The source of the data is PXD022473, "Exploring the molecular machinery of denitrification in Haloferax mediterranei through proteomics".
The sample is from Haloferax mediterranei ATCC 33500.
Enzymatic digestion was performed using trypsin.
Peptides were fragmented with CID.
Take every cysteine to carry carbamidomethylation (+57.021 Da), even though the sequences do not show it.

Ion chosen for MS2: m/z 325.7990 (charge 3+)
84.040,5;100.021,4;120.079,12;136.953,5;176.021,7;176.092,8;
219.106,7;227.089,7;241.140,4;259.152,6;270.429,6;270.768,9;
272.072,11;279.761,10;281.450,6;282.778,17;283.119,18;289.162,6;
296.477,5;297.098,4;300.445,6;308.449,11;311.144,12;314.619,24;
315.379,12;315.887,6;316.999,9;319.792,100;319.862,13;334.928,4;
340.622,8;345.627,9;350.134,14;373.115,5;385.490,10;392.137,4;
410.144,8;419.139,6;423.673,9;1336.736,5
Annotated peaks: 289.16 [y(3) +GGR], 314.62 [y(6)++ +D(ca)SV], 350.13 [y(7)++ +A], 423.67 [y(8)++ +F], 319.79 [precursor-H2O+++], 120.08 [F immonium]
Peptide candidates:
  EFADSVGGR plus a calcium ion in place of two protons (+37.947 Da), site not determined (0.90)